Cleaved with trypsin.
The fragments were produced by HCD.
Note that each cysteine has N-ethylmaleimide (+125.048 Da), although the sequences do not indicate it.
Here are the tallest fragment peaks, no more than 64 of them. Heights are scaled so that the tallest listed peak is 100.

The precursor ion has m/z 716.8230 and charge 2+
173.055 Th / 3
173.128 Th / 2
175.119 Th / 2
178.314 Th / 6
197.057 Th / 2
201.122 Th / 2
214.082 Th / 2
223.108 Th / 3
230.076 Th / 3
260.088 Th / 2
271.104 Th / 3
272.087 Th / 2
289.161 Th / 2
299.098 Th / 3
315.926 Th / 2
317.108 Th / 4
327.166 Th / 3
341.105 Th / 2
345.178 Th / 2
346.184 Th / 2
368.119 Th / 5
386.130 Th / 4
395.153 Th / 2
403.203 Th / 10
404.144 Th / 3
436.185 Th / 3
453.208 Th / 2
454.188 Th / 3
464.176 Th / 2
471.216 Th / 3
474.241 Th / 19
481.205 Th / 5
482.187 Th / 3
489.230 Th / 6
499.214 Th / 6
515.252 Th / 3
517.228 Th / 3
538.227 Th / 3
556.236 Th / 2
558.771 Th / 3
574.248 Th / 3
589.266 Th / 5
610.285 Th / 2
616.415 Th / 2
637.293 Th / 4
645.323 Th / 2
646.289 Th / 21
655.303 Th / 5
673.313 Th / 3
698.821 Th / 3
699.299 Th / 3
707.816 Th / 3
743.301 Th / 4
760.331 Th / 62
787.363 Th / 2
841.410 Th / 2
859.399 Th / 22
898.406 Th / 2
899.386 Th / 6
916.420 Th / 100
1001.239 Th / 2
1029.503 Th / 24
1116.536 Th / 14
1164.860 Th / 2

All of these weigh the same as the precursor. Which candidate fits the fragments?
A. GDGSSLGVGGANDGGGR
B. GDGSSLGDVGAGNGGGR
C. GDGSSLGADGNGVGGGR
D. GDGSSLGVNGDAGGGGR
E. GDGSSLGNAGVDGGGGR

D = GDGSSLGVNGDAGGGGR. The matched b and y ions number 19 for A, 15 for B, 15 for C, 22 for D and 16 for E.

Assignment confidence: 0.99
What each peak is: 173.055 -> b2, 173.128 -> int(SL-CO), 175.119 -> y1, 201.122 -> int(SL), 230.076 -> b3, 260.088 -> int(DGS), 289.161 -> y3, 299.098 -> b4-H2O, 317.108 -> b4, 345.178 -> int(GSSL), 346.184 -> y4, 386.130 -> b5-H2O, 403.203 -> y5, 404.144 -> b5, 474.241 -> y6, 489.230 -> a6, 499.214 -> b6-H2O, 515.252 -> y12(2+), 517.228 -> b6, 556.236 -> b7-H2O, 558.771 -> y13(2+), 574.248 -> b7, 589.266 -> y7, 645.323 -> a8, 646.289 -> y8, 655.303 -> b8-H2O, 673.313 -> b8, 707.816 -> p-H2O(2+), 743.301 -> y9-NH3, 760.331 -> y9, 787.363 -> b9, 859.399 -> y10, 898.406 -> y11-H2O, 899.386 -> y11-NH3, 916.420 -> y11, 1029.503 -> y12, 1116.536 -> y13